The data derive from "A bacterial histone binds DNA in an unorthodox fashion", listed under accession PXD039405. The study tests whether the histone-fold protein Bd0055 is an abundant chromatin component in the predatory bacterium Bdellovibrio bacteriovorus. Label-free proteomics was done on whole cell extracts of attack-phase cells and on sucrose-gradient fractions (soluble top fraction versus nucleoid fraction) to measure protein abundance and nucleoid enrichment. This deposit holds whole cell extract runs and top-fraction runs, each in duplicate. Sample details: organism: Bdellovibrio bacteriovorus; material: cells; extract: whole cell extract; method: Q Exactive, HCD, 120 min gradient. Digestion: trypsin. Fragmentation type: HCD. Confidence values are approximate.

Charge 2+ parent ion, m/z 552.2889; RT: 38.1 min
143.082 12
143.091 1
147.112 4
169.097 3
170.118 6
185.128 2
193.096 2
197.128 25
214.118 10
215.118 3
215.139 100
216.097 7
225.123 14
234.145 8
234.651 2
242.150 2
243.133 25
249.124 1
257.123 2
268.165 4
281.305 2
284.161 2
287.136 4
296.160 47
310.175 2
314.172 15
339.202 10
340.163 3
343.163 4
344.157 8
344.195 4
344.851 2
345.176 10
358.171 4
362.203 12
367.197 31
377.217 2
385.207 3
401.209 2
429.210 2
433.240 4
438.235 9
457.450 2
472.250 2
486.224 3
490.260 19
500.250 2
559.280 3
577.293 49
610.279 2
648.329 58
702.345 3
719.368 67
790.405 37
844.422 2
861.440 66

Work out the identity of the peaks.
147.112 y1, 234.145 y2, 362.203 y3, 433.240 y4, 490.260 y5, 577.293 y6, 648.329 y7, 719.368 y8, 790.405 y9, 861.440 y10, 243.133 b2, 314.172 b3, 385.207 b4, 344.195 y3-H2O, 345.176 y3-NH3, 472.250 y5-H2O, 559.280 y6-H2O, 702.345 y8-NH3, 844.422 y10-NH3, 225.123 b2-H2O, 296.160 b3-H2O, 367.197 b4-H2O, 438.235 b5-H2O, 215.139 a2, 143.082 AA internal, 185.128 IA internal, 214.118 AAA internal, 216.097 QS internal, 257.123 GAQ internal, 287.136 AQS internal, 344.157 SGAQ internal

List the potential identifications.
EIAAAASGAQSK (0.99)

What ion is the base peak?
Peak m/z 215.139 -> a2: the first 2 residues (EI), charge 1+, minus CO.

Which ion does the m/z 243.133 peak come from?
The signal at m/z 243.133 corresponds to b2, namely the first 2 residues (EI), charge 1+.

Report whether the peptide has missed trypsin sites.
It has none.